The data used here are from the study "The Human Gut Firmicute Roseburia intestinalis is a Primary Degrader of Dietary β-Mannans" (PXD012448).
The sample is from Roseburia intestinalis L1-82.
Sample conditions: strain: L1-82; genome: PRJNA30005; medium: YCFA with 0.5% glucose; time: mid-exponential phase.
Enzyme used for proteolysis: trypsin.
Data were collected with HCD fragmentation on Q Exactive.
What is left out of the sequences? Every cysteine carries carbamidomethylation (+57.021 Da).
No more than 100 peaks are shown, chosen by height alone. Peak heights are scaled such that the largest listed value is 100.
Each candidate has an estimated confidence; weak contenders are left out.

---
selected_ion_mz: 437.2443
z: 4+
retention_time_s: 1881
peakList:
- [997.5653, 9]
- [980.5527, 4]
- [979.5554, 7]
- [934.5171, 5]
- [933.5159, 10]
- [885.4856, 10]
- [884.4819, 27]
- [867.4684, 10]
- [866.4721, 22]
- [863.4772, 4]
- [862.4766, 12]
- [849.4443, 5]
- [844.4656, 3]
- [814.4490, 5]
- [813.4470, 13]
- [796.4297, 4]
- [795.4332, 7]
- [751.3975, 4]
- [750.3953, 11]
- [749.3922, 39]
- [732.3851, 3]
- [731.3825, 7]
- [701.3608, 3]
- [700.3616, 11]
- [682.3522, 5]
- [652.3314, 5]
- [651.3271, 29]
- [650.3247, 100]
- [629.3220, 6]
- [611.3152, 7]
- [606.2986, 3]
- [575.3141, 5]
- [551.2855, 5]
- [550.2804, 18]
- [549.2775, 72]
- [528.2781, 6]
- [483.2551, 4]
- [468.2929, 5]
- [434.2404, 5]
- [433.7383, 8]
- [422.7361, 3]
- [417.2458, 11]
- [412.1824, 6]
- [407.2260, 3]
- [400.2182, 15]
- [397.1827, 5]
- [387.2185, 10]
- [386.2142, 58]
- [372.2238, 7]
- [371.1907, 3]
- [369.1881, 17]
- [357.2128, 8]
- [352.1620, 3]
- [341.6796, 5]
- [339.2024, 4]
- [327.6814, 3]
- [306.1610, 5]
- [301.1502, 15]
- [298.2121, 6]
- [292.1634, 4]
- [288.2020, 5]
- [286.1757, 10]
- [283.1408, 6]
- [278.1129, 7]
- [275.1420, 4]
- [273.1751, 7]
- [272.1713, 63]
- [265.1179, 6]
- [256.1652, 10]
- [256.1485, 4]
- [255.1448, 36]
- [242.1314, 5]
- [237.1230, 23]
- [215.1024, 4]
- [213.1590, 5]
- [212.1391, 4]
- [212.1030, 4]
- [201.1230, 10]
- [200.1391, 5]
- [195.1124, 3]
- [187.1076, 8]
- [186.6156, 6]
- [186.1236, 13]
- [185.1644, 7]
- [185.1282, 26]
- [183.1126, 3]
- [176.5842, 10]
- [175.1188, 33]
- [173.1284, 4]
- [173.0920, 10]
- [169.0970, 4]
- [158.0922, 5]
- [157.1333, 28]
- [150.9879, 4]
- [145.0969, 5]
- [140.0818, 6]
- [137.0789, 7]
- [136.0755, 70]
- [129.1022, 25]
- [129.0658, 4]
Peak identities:
175.1188 → y1
272.1713 → y2
386.2142 → y3
549.2775 → y4
275.1420 → y4++
650.3247 → y5
749.3922 → y6
862.4766 → y7
933.5159 → y8
186.1236 → b2
301.1502 → b3
400.2182 → b4
528.2781 → b5
629.3220 → b6
700.3616 → b7
813.4470 → b8
407.2260 → b8++
884.4819 → b9
997.5653 → b10
158.0922 → y1-NH3
255.1448 → y2-NH3
369.1881 → y3-NH3
731.3825 → y6-H2O
844.4656 → y7-H2O
422.7361 → y7-H2O++
169.0970 → b2-NH3
283.1408 → b3-H2O
611.3152 → b6-H2O
306.1610 → b6-H2O++
682.3522 → b7-H2O
341.6796 → b7-H2O++
795.4332 → b8-H2O
866.4721 → b9-H2O
433.7383 → b9-H2O++
979.5554 → b10-H2O
372.2238 → a4
145.0969 → TA-CO internal
157.1333 → AL-CO internal
173.0920 → TA internal
173.1284 → VT-CO internal
183.1126 → VT-H2O internal
185.1282 → AL internal
185.1644 → IV-CO internal
187.1076 → DV-CO internal
201.1230 → VT internal
212.1030 → NP internal
213.1590 → IV internal
215.1024 → DV internal
237.1230 → TY-CO internal
256.1652 → ALA internal
265.1179 → TY internal
278.1129 → YN internal
286.1757 → TAL internal
298.2121 → LAI internal
357.2128 → TALA internal
136.0755 → Imm-Y
137.0789 → Imm-Y 13C
256.1485 → y2-NH3 13C
273.1751 → y2 13C
387.2185 → y3 13C
434.2404 → b9-H2O++ 13C
550.2804 → y4 13C
551.2855 → y4 13C2
651.3271 → y5 13C
652.3314 → y5 13C2
701.3608 → b7 13C
732.3851 → y6-H2O 13C
750.3953 → y6 13C
751.3975 → y6 13C2
796.4297 → b8-H2O 13C
814.4490 → b8 13C
863.4772 → y7 13C
867.4684 → b9-H2O 13C
885.4856 → b9 13C
934.5171 → y8 13C
980.5527 → b10-H2O 13C
Candidates, best first:
#1 GKDVQTALAIVTYNPR: almost certain, 99%
Precursor mass error: +0.5 ppm | Share of listed intensity explained: 89% | Bonds covered: 14 of 15 | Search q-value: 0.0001